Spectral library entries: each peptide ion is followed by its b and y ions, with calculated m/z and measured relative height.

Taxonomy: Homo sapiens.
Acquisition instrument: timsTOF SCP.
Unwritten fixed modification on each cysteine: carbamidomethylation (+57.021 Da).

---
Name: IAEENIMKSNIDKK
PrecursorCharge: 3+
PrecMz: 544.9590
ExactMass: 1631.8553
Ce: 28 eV
m_z: [275.2078, 314.1711, 390.2347, 416.7480, 443.2137, 482.2682, 503.3188, 557.2566, 595.8317, 617.3617, 660.3530, 679.8347, 704.3937, 724.8743, 760.3929, 832.4887, 963.5292, 1130.5510]
abundance: [999, 191, 280, 710, 235, 466, 413, 266, 462, 231, 284, 355, 373, 541, 546, 342, 169, 49]
assignment: ["y_2", "b_3", "y_3", "y_7++", "b_4", "y_8++", "y_4", "b_5", "y_10++", "y_5", "y_11++", "b_12++", "y_6", "y_12++", "y_13++", "y_7", "y_8", "b_10"]

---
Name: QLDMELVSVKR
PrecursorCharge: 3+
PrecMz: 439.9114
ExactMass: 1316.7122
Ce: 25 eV
m_z: [303.2139, 351.2371, 357.1768, 402.2823, 415.7584, 481.2786, 489.3144, 538.7921, 588.3828, 617.2599, 701.4669, 830.5094]
abundance: [146, 607, 407, 161, 630, 369, 999, 645, 599, 407, 745, 392]
assignment: ["y_2", "y_6++", "b_3", "y_3", "y_7++", "y_8++", "y_4", "y_9++", "y_5", "b_5", "y_6", "y_7"]

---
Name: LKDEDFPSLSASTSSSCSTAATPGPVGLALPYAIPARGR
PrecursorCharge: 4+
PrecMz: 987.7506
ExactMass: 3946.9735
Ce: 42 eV
m_z: [452.2616, 500.7880, 748.3512, 775.9619, 852.9990, 903.5159, 903.5229, 939.0414, 950.4175, 1045.5200, 1148.6151]
abundance: [292, 889, 975, 987, 548, 743, 621, 999, 719, 743, 767]
assignment: ["y_8++", "y_9++", "b_6", "y_15++", "y_17++", "y_8", "y_18++", "y_19++", "b_18++", "b_9", "y_23++"]

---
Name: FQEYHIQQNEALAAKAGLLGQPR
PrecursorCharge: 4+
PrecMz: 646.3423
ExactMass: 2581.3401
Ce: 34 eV
m_z: [272.1717, 276.1343, 342.2136, 353.1532, 400.2303, 405.1768, 406.2429, 409.6952, 457.2518, 470.2903, 473.7245, 505.8089, 537.7538, 541.3275, 568.2402, 570.3358, 594.7753, 597.8695, 633.3881, 659.2966, 683.4199, 694.8151, 697.9094, 705.2991, 740.4413, 751.3572, 811.4785, 818.3832, 818.9601, 882.9894, 921.9603, 939.5734, 946.4418, 1010.6105, 1081.6477, 1188.5432]
abundance: [677, 417, 385, 378, 511, 79, 378, 299, 621, 370, 464, 559, 480, 779, 393, 370, 480, 464, 818, 653, 496, 488, 472, 448, 999, 527, 858, 157, 464, 385, 590, 315, 244, 173, 291, 503]
assignment: ["y_2", "b_2", "y_6++", "b_5++", "y_3", "b_3", "y_8++", "b_6++", "y_4", "y_9++", "b_7++", "y_10++", "b_8++", "y_11++", "b_4", "y_5", "b_9++", "y_12++", "y_13++", "b_10++", "y_6", "b_11++", "y_14++", "b_5", "y_7", "b_12++", "y_8", "b_6", "y_16++", "y_17++", "b_16++", "y_9", "b_7", "y_10", "y_11", "b_9"]

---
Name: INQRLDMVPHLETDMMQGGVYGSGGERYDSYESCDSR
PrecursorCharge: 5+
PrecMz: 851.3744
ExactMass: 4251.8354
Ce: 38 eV
m_z: [262.1510, 534.2869, 537.2086, 602.8164, 624.2406, 641.2380, 719.2886, 723.8798, 740.4050, 753.2832, 774.4036, 812.3206, 831.9171, 840.8314, 871.4454, 884.3474, 897.4373, 912.8581, 916.3465, 962.9575, 970.5139, 994.3898, 1003.3785, 1026.9868, 1072.4347, 1084.0083, 1100.9454, 1118.4055, 1133.5425, 1404.0525]
abundance: [461, 386, 187, 549, 374, 584, 345, 438, 304, 280, 58, 608, 415, 356, 70, 158, 368, 999, 356, 339, 263, 350, 310, 561, 315, 310, 713, 304, 304, 53]
assignment: ["y_2", "b_9++", "y_4", "b_10++", "y_5", "y_10++", "y_11++", "b_12++", "b_6", "y_6", "b_13++", "y_13++", "b_14++", "y_14++", "b_7", "y_15++", "b_15++", "y_16++", "y_7", "b_16++", "b_8", "y_17++", "y_8", "b_17++", "y_19++", "b_19++", "y_20++", "y_9", "b_20++", "y_25++"]

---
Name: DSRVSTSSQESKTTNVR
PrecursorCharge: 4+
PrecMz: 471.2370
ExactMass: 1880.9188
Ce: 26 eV
m_z: [359.1674, 458.2358, 489.2780, 575.2966, 590.3256, 618.8126, 646.3155, 718.4206, 733.3475, 805.4526]
abundance: [177, 504, 625, 999, 448, 570, 364, 336, 318, 607]
assignment: ["b_3", "b_4", "y_4", "y_10++", "y_5", "y_11++", "b_6", "y_6", "b_7", "y_7"]

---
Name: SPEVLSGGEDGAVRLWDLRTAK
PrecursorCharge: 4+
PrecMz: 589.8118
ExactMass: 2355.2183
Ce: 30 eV
m_z: [294.6950, 314.1347, 413.2031, 526.2871, 588.3828, 693.4042, 750.9177, 827.4152, 915.9765]
abundance: [971, 430, 486, 495, 84, 999, 495, 401, 476]
assignment: ["y_5++", "b_3", "b_4", "b_5", "y_5", "y_12++", "y_13++", "b_16++", "y_17++"]

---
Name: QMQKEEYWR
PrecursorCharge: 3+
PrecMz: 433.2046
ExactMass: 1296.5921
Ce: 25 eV
m_z: [327.1557, 361.1983, 455.7245, 524.2616, 585.2740, 653.3042, 782.3468, 910.4418]
abundance: [999, 809, 619, 769, 430, 749, 460, 250]
assignment: ["y_4++", "y_2", "y_6++", "y_3", "y_8++", "y_4", "y_5", "y_6"]

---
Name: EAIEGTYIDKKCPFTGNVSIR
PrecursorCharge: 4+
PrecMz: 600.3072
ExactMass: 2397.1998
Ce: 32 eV
m_z: [288.2030, 375.2350, 474.3035, 495.7720, 575.7873, 588.3464, 601.2828, 645.3679, 703.8823, 704.8425, 746.4155, 761.3958, 764.3461, 817.9378, 877.4269, 877.4302, 893.4839, 899.4694, 978.5040, 990.5367, 1043.0253, 1150.5674]
abundance: [304, 453, 921, 460, 710, 492, 648, 999, 656, 195, 492, 281, 250, 219, 273, 273, 343, 398, 164, 320, 336, 429]
assignment: ["y_2", "y_3", "y_4", "y_9++", "y_10++", "y_5", "b_6", "y_6", "y_12++", "b_12++", "y_7", "y_13++", "b_7", "y_14++", "b_15++", "b_8", "y_8", "y_15++", "y_17++", "y_9", "y_18++", "y_10"]

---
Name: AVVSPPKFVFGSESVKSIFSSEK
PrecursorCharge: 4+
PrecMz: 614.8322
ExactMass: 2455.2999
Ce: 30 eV
m_z: [276.1554, 363.1874, 450.2195, 454.2660, 512.7873, 551.3188, 556.3033, 597.2878, 664.3406, 679.4138, 710.3719, 766.3856, 766.4114, 797.4039, 889.4540, 925.4989, 925.5505, 1111.5994, 1240.6420]
abundance: [405, 661, 675, 810, 783, 135, 742, 837, 715, 999, 688, 715, 635, 513, 432, 337, 472, 675, 446]
assignment: ["y_2", "y_3", "y_4", "b_5", "y_9++", "b_6", "y_10++", "y_5", "y_12++", "b_7", "y_6", "y_14++", "b_15++", "y_7", "y_16++", "y_8", "b_9", "y_10", "y_11"]

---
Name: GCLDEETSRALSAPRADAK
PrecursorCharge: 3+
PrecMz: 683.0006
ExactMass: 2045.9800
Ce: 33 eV
m_z: [218.0594, 218.1499, 333.1768, 404.2140, 408.2221, 446.1704, 524.7219, 560.2404, 621.8493, 657.3679, 672.3731, 728.4050, 736.8944, 801.4157, 805.3033, 815.4370, 858.9292, 915.4260, 915.4713, 928.5211, 950.9445, 999.5582]
abundance: [467, 249, 268, 209, 492, 199, 283, 144, 234, 259, 999, 263, 467, 333, 109, 298, 949, 358, 621, 408, 253, 532]
assignment: ["b_2", "y_2", "y_3", "y_4", "y_8++", "b_4", "b_9++", "b_10++", "y_12++", "y_6", "y_13++", "y_7", "y_14++", "y_15++", "b_7", "y_8", "y_16++", "b_17++", "y_17++", "y_9", "b_18++", "y_10"]

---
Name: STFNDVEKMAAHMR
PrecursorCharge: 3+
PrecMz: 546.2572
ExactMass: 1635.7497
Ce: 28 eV
m_z: [306.1594, 358.6702, 443.2184, 487.2390, 514.2555, 536.7731, 565.2253, 585.2926, 594.2866, 651.3081, 716.3331, 724.8423, 844.4280, 973.4706]
abundance: [242, 500, 168, 447, 174, 400, 110, 347, 294, 531, 331, 999, 426, 174]
assignment: ["y_2", "y_6++", "y_3", "y_8++", "y_4", "y_9++", "b_5", "y_5", "y_10++", "y_11++", "y_6", "y_12++", "y_7", "y_8"]

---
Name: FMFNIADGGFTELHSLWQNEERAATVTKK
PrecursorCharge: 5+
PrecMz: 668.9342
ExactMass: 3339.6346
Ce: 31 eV
m_z: [275.2078, 279.1162, 376.2554, 426.1846, 540.2275, 566.8196, 576.3715, 623.8411, 653.3116, 687.8704, 724.3487, 790.8638, 949.4976, 1006.0396]
abundance: [442, 423, 199, 282, 442, 506, 160, 365, 999, 506, 179, 525, 224, 122]
assignment: ["y_2", "b_2", "y_3", "b_3", "b_4", "y_10++", "y_5", "y_11++", "b_5", "y_12++", "b_6", "b_14++", "y_16++", "y_17++"]